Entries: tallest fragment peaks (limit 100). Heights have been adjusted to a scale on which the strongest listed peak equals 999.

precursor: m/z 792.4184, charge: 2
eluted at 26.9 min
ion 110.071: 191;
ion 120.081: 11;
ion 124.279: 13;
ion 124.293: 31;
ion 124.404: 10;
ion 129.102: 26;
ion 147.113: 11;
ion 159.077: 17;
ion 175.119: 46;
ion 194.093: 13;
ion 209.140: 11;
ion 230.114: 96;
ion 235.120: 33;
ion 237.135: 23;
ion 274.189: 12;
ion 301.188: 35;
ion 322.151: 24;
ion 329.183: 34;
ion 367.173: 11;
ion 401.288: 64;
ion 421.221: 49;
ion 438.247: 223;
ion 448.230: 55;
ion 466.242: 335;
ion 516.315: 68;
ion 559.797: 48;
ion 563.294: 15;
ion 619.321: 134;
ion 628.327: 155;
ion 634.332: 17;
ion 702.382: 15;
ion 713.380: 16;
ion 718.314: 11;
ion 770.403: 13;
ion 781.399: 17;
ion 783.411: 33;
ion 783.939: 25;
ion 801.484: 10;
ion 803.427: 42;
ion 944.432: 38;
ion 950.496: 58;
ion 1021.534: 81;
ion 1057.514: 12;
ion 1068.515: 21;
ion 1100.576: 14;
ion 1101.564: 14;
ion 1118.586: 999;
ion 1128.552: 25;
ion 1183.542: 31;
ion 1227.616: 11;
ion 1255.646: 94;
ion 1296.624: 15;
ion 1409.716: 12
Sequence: TGAVHPAFTADDLIR, 99%
Chemical formula: C70H110N20O22; Calculated monoisotopic mass: 1582.8104 Da; Precursor error: +7.5 ppm; Explained intensity: 90%; Backbone bonds with an ion: 12 of 14; Protein match: Glutamyl-tRNA(Gln) amidotransferase subunit D (gatD, P61400); Location: 93-107; Protein's organism: Methanococcus maripaludis; Measured neutral mass: 1582.822 Da
Assigned peaks:
  175.119 y1
  401.288 y3
  516.315 y4
  702.382 y6
  803.427 y7
  950.496 y8
  1021.534 y9
  1118.586 y10
  559.797 y10++
  1255.646 y11
  628.327 y11++
  713.380 y13++
  159.077 b2
  230.114 b3
  329.183 b4
  466.242 b5
  563.294 b6
  634.332 b7
  781.399 b8
  1068.515 b11
  1183.542 b12
  1296.624 b13
  1409.716 b14
  1100.576 y10-H2O
  1101.564 y10-NH3
  619.321 y11-H2O++
  448.230 b5-H2O
  301.188 a4
  438.247 a5
  783.411 p-H2O++
  209.140 internal VH-CO
  235.120 internal HP
  237.135 internal VH
  110.071 imm H
  120.081 imm F

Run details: Species listed for the study: Nitratidesulfovibrio vulgaris str. Hildenborough and Methanococcus maripaludis S2. Sample details: treatment: monoculture; material: whole cells; medium: CCMA medium, anaerobic, 37 °C; time: stationary phase. The peptides result from digestion with trypsin. The measurements used Orbitrap Exploris 480 as the mass spectrometer and HCD for fragmentation.